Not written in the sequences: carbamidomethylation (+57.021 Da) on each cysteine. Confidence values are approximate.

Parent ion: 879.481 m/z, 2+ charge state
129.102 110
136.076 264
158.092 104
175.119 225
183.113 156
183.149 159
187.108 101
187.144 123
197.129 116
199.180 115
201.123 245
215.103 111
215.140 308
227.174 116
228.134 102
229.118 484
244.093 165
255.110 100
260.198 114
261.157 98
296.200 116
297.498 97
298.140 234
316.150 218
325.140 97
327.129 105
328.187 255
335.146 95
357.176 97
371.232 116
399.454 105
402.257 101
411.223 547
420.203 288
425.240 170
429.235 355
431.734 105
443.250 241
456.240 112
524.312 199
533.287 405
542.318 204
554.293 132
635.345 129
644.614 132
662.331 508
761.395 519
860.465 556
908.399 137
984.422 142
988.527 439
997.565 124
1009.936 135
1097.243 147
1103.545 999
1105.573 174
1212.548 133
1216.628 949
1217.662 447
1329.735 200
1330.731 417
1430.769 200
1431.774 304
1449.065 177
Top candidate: IDVTLLDQVVEIMNR 0.99
PTMs: none
Chemical formula: C76H132N20O25S
Calculated mass: 1756.9393 Da
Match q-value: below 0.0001
Neutral mass: 1756.947 Da
Order not fixed by the main ion series: I1-D2, M13-N14
Fragment annotation:
129.102 110 = ?
136.076 264 = ?
158.092 104 = y1-NH3
175.119 225 = y1
183.113 156 = ?
183.149 159 = ?
187.108 101 = int DV-CO
187.144 123 = int TL-CO
197.129 116 = int TL-H2O
199.180 115 = int LL-CO
201.123 245 = a2
215.103 111 = int DV
215.140 308 = int TL
227.174 116 = int LL
228.134 102 = int QV
229.118 484 = b2
244.093 165 = int DQ
255.110 100 = ?
260.198 114 = ?
261.157 98 = ?
296.200 116 = ?
297.498 97 = ?
298.140 234 = int DVT-H2O
316.150 218 = int DVT
325.140 97 = ?
327.129 105 = ?
328.187 255 = b3
335.146 95 = ?
357.176 97 = int LDQ
371.232 116 = ?
399.454 105 = ?
402.257 101 = ?
411.223 547 = b4-H2O
420.203 288 = y3
425.240 170 = ?
429.235 355 = b4
431.734 105 = ?
443.250 241 = int TLLD
456.240 112 = ?
524.312 199 = b5-H2O
533.287 405 = y4
542.318 204 = b5
554.293 132 = ?
635.345 129 = ?
644.614 132 = ?
662.331 508 = y5
761.395 519 = y6
860.465 556 = y7
908.399 137 = ?
984.422 142 = ?
988.527 439 = y8
997.565 124 = b9
1009.936 135 = ?
1097.243 147 = ?
1103.545 999 = y9
1105.573 174 = ?
1212.548 133 = ?
1216.628 949 = y10
1217.662 447 = ?
1329.735 200 = y11
1330.731 417 = ?
1430.769 200 = y12
1431.774 304 = y12 iso1
1449.065 177 = ?

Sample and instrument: Protease used: trypsin. How were the ions fragmented? By HCD.